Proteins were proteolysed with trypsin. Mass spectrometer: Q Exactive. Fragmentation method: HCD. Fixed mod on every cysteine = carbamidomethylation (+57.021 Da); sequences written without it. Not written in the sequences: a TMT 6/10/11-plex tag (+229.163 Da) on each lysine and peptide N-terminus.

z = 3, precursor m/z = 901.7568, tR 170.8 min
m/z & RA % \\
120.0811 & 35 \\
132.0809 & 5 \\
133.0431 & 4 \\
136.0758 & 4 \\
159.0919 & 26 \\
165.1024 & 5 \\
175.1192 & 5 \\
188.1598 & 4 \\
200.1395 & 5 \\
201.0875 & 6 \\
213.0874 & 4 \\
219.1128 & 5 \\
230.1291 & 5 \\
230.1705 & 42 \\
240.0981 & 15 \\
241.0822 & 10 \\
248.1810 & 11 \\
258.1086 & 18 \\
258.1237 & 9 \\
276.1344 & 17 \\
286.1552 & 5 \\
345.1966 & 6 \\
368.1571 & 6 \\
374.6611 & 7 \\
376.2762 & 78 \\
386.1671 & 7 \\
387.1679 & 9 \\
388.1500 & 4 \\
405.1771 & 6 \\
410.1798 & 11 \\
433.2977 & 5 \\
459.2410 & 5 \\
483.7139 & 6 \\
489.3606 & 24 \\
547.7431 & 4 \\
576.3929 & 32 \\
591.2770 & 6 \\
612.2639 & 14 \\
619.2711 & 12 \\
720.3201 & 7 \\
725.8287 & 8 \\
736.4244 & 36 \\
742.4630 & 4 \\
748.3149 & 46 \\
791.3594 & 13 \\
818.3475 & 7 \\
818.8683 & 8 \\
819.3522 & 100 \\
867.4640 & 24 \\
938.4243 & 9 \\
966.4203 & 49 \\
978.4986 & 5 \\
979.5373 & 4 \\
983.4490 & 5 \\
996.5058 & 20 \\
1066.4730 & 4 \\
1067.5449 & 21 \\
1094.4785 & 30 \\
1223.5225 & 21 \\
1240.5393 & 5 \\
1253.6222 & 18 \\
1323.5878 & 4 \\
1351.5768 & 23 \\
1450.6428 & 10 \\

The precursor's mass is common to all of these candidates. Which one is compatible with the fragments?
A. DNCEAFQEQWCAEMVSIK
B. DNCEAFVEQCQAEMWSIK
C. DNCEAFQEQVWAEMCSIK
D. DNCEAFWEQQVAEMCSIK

C; DNCEAFQEQVWAEMCSIK. Matched b and y ions by option: 13 for A, 10 for B, 18 for C and 14 for D.

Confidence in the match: confident, 99%
Peak assignments:
| m/z | ion |
|---|---|
| 819.3522 | b5 |
| 376.2762 | y1 |
| 966.4203 | b6 |
| 748.3149 | b4 |
| 230.1705 | cleaved tag |
| 736.4244 | y4 |
| 120.0811 | immonium F |
| 576.3929 | y3 |
| 1094.4785 | b7 |
| 159.0919 | immonium W |
| 867.4640 | y5 |
| 489.3606 | y2 |
| 1351.5768 | b9 |
| 1067.5449 | y7 |
| 1223.5225 | b8 |
| 996.5058 | y6 |
| 1253.6222 | y8 |
| 258.1086 | internal QE |
| 276.1344 | internal FQ |
| 240.0981 | internal QE-H2O |
| 791.3594 | a5 |
| 619.2711 | b3 |
| 1450.6428 | b10 |
| 938.4243 | a6 |
| 387.1679 | internal WAE |
| 258.1237 | internal WA |
| 386.1671 | internal QEQ |
| 720.3201 | a4 |
| 591.2770 | a3 |
| 201.0875 | internal EA |
| 345.1966 | b1 |
| 405.1771 | internal FQE |
| 368.1571 | internal QEQ-H2O |
| 286.1552 | internal VW |
| 459.2410 | b2 |
| 219.1128 | internal AF |
| 230.1291 | internal WA-CO |
| 133.0431 | immonium C(cam) |
| 1323.5878 | a9 |